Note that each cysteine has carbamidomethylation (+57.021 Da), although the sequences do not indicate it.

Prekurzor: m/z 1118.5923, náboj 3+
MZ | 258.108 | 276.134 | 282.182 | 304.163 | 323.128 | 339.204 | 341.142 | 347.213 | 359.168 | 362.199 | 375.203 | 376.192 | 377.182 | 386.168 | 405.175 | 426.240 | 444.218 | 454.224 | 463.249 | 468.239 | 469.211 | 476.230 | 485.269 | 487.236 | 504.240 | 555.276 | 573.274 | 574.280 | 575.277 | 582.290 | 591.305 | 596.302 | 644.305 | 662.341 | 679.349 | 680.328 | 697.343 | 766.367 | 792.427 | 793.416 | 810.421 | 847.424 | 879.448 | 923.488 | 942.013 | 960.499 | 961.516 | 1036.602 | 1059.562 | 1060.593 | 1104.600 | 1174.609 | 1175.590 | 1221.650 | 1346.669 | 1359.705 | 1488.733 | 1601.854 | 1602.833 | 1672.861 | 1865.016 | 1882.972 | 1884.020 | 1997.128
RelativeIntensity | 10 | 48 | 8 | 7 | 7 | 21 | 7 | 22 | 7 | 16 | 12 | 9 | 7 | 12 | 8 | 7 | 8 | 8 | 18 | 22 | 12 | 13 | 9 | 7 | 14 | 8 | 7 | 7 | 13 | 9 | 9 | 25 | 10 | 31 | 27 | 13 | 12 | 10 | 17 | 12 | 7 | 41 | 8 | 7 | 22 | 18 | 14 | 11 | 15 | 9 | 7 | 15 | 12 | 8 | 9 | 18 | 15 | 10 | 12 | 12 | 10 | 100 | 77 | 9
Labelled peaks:
362.20	y4
463.25	y5
591.31	y6
662.34	y7
847.42	y9
960.50	y10
1059.56	y11
1174.61	y12
1359.71	y14
1488.73	y15
1601.85	y16
1672.86	y17
1882.97	y19
942.01	y19^2
276.13	b3
375.20	b4
504.24	b5
575.28	b6
574.28	y6-NH3
792.43	y16-H2O^2
1865.02	y19-H2O
1104.60	y22-NH3^2
644.31	b7-H2O
304.16	internal GFV
468.24	internal PIQE
596.30	internal PIQEQ
697.34	internal PIQEQT
Top hit: AGFVEASPIQEQTIPLALEGKDVIGQAQTGTGK
Certainty: high
Other contenders: -
Precursor error: +1.1 ppm | Matched intensity: 55% | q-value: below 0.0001 | Protein's organism: Streptococcus pneumoniae | Residues the ladder does not order: A1-F3, S7-I14, P15-L16, G20-K21, G25-Q26, G30-K33

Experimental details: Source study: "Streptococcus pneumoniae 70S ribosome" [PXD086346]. The sample derives from Streptococcus pneumoniae TIGR4. The study checks for ribosomal protein bL27 and its N-terminal processing in purified 70S ribosomes of Streptococcus pneumoniae. Ribosomes from wild-type TIGR4 are compared with those from a TIGR4 mutant lacking the Prp protease, one run each. Experimental condition: strain: TIGR4; material: purified 70S ribosome; genotype: wild type; extract: in-gel trypsin digest, three gel slices. The sample was digested using trypsin. Source instrument: Q Exactive HF.